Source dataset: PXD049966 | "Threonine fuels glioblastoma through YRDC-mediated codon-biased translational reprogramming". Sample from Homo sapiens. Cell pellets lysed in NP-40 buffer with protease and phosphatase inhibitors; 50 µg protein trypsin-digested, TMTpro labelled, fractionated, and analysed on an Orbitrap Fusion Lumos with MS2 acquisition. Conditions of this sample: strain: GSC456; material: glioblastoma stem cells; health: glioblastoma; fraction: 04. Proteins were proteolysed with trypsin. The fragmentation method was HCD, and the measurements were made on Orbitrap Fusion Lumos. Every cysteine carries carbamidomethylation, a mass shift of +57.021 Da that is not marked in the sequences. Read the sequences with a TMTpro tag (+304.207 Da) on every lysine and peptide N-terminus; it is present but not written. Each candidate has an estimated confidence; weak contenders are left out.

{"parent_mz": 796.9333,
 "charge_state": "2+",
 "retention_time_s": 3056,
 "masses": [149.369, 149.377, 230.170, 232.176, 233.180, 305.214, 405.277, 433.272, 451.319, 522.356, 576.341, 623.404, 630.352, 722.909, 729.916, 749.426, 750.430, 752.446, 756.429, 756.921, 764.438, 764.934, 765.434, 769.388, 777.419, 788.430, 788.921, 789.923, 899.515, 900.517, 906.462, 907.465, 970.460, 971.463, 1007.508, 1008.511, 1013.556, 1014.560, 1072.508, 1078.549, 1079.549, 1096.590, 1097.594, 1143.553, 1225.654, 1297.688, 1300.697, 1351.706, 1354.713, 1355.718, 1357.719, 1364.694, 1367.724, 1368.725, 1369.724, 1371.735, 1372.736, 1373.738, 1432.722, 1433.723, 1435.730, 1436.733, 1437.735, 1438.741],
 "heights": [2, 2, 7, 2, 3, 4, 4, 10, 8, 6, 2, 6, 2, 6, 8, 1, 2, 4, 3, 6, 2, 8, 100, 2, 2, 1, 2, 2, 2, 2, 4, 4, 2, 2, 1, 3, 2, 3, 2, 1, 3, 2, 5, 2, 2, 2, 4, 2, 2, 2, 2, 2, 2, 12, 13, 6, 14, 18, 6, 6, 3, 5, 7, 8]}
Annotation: y1 451.319; y2 522.356; y3 623.404; y4 752.446; y5 899.515; y6 1013.556; b1 433.272; b5 970.460; y7-CH4SO 1096.590; b3-CH4SO 630.352; b4-CH4SO 777.419; b5-CH4SO 906.462; b6-CH4SO 1007.508; b7-CH4SO 1078.549; a1 405.277; precursor-CH4SO^2+ 764.934; tag ion 305.214; b5 isotope 971.463
Peptide call: QM[Oxidation]NFETAK, probability 0.90
Calculated monoisotopic mass: 1591.8525 Da
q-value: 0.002
Protein's organism: Homo sapiens
Peptide ends: one end was not made by the enzyme